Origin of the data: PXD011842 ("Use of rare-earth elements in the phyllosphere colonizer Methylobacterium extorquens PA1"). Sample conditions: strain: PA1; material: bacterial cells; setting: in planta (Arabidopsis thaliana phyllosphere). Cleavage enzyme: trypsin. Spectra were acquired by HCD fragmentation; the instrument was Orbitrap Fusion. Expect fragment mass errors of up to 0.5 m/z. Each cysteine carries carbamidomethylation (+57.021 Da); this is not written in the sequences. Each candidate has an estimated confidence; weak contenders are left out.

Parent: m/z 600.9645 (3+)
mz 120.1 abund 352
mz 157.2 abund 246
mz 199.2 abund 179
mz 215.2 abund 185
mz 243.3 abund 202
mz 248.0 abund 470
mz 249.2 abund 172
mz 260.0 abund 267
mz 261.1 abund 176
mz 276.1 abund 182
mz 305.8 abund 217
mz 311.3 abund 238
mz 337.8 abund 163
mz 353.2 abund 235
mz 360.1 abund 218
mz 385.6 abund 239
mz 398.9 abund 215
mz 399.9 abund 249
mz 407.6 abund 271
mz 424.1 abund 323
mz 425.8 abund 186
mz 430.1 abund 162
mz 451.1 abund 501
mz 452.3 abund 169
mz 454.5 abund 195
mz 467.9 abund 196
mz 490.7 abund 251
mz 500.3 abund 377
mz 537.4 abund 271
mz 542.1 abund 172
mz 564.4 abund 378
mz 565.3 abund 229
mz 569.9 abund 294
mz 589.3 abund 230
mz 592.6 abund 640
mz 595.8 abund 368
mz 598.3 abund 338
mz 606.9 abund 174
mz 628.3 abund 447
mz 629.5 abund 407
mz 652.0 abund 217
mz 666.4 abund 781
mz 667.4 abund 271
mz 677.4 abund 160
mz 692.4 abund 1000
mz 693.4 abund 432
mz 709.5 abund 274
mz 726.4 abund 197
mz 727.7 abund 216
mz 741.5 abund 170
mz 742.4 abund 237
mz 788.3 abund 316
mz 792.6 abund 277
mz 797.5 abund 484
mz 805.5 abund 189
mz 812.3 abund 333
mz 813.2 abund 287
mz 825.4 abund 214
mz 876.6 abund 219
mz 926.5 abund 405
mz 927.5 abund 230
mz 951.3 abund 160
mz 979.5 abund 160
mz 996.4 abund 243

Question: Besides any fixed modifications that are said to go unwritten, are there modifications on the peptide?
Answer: Yes, the peptide is modified: oxidation on M13.

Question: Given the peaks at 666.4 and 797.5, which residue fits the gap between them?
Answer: The gap comes to 131.1. The residue that fits is methionine (M), residue mass 131.0.

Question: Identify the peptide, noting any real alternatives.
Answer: NTHALEMQALQIM[+15.9949]ER, 99%

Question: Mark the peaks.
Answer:
157.2,y_1-18
353.2,b_3
451.1,y_3
452.3,y_3 M+1
537.4,b_5
564.4,y_4
666.4,b_6
667.4,b_6 M+1
692.4,y_5
693.4,y_5 M+1
797.5,b_7
805.5,y_6
876.6,y_7

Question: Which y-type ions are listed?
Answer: y3, y4, y5, y6 and y7.

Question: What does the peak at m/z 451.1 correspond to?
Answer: The signal at m/z 451.1 corresponds to y_3, namely the last 3 residues (MER), charge 1+.